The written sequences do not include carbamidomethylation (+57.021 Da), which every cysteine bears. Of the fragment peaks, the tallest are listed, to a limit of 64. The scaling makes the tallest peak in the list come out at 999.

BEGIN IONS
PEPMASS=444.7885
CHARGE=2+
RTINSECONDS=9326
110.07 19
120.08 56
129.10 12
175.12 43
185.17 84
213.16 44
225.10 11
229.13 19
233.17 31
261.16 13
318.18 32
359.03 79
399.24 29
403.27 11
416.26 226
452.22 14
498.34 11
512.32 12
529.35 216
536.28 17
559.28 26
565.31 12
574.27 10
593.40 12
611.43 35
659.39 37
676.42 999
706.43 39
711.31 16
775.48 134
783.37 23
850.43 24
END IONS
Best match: LVFLGLAR
ID confidence: 99%
Chemical formula: C43H73N11O9
Calculated mass: 887.5593 Da
Precursor error: +3.6 ppm
Explained intensity: 84%
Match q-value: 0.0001
Neutral mass: 887.562 Da
Order taken from the database: G5-A7
Peak identities: 120.08: imm(F), 175.12: y1, 185.17: a2, 213.16: b2, 229.13: y2-NH3, 233.17: int FL-CO, 261.16: int FL, 318.18: int FLG, 399.24: y4-NH3, 416.26: y4, 512.32: b5-H2O, 529.35: y5, 659.39: y6-NH3, 676.42: y6, 775.48: y7

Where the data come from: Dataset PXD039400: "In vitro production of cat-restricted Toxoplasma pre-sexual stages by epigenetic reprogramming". Organisms in this study: Homo sapiens and Toxoplasma gondii RH. Conditions of this sample: strain: RH AP2XII-1 mAID / AP2XI-2 mAID; material: infected human foreskin fibroblast cells; genotype: AP2XII-1 and AP2XI-2 conditional double knockdown (auxin-inducible degron); treatment: indole-3-acetic acid (AP2 depletion); time: 48 h; medium: DMEM with 10% fetal bovine serum. enzyme=trypsin. Measured on Q Exactive HF.